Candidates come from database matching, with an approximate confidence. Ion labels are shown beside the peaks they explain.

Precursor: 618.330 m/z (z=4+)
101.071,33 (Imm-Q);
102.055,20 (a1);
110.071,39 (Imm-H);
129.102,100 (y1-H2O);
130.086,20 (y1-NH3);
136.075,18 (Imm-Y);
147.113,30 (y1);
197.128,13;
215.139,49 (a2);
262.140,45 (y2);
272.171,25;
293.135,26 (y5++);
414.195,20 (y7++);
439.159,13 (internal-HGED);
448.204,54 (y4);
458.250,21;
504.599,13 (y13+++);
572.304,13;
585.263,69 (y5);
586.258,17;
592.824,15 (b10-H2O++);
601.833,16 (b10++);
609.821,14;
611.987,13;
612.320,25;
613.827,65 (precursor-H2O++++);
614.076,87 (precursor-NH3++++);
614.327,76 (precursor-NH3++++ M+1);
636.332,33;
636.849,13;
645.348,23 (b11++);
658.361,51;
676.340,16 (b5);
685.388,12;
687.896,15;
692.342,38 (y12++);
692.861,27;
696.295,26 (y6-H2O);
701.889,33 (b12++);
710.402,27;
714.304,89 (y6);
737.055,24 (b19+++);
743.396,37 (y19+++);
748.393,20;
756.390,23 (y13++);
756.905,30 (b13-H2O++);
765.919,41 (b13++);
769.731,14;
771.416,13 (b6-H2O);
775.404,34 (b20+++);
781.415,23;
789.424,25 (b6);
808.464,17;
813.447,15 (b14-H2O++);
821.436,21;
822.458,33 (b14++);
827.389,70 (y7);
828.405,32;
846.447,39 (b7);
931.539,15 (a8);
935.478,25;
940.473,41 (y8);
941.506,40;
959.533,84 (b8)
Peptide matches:
  EIYRNLGLKDSLQLLEHGEDK [confident]
PTMs: none
Formula: C108H176N30O36
Monoisotopic mass: 2469.2864 Da
Share of listed intensity explained: 75%
Backbone bonds with an ion: 16 of 20
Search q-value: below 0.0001

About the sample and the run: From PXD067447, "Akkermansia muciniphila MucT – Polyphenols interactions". Sample origin: Akkermansia muciniphila ATCC BAA-835. Sample conditions: strain: MucT (ATCC BAA-835); material: cells; medium: basal medium; treatment: vehicle control; time: 12 h. The proteins had been digested by trypsin. These are HCD spectra acquired on Orbitrap Exploris 480.